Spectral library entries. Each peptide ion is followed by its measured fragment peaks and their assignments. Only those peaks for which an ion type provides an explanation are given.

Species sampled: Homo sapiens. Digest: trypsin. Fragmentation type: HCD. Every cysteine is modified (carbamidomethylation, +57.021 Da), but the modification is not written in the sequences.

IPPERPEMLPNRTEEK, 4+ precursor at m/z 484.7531
* 129.102 | 775 "y1-H2O"
* 130.086 | 786 "y1-NH3"
* 147.112 | 814 "y1"
* 183.149 | 1331 "a2"
* 211.143 | 855 "b2"
* 227.102 | 242 "internal PE"
* 258.144 | 1214 "y2-H2O"
* 276.154 | 1278 "y2"
* 383.202 | 374 "internal PER"
* 428.714 | 256 "y7-NH3 2+"
* 432.220 | 358 "y14 4+"
* 432.468 | 539 "y14 4+ isotope"
* 437.223 | 1357 "y7 2+"
* 456.482 | 5781 "y15 4+"
* 456.732 | 4625 "y15 4+ isotope"
* 475.737 | 401 "b8 2+"
* 500.590 | 214 "y12 3+"
* 543.604 | 220 "y13 3+"
* 575.956 | 10000 "y14 3+"
* 598.294 | 239 "internal PNRTE"
* 608.308 | 2803 "y15 3+"
* 672.331 | 304 "y11 2+"
* 740.337 | 1921 "internal PERPEM"
* 757.896 | 326 "b13-NH3 2+"
* 776.380 | 1098 "y6"
* 814.907 | 248 "y13 2+"
* 855.426 | 862 "y7-H2O"
* 863.431 | 1850 "y14 2+"
* 873.438 | 2509 "y7"
How sure: 0.99

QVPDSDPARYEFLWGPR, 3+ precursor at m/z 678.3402
* 120.082 | 902 "Imm-F"
* 159.093 | 343 "Imm-W"
* 175.121 | 336 "y1"
* 185.094 | 203 "internal PD-CO"
* 200.141 | 3994 "a2"
* 210.126 | 844 "b2-H2O"
* 211.110 | 200 "b2-NH3"
* 213.090 | 369 "internal PD"
* 228.136 | 952 "b2"
* 312.170 | 229 "y3-NH3"
* 415.151 | 776 "internal PDSD"
* 515.279 | 150 "y4"
* 602.632 | 1771 "y15 3+"
* 628.367 | 142 "y5"
* 672.329 | 140 "prec-H2O 3+"
* 672.674 | 365 "prec-NH3 3+"
* 696.370 | 7676 "y11 2+"
* 775.427 | 383 "y6"
* 797.401 | 2556 "y13 2+"
* 846.414 | 185 "y14-NH3 2+"
* 854.919 | 1120 "y14 2+"
* 894.937 | 159 "y15-NH3 2+"
* 903.442 | 10000 "y15 2+"
* 952.984 | 141 "y16 2+"
How sure: 0.99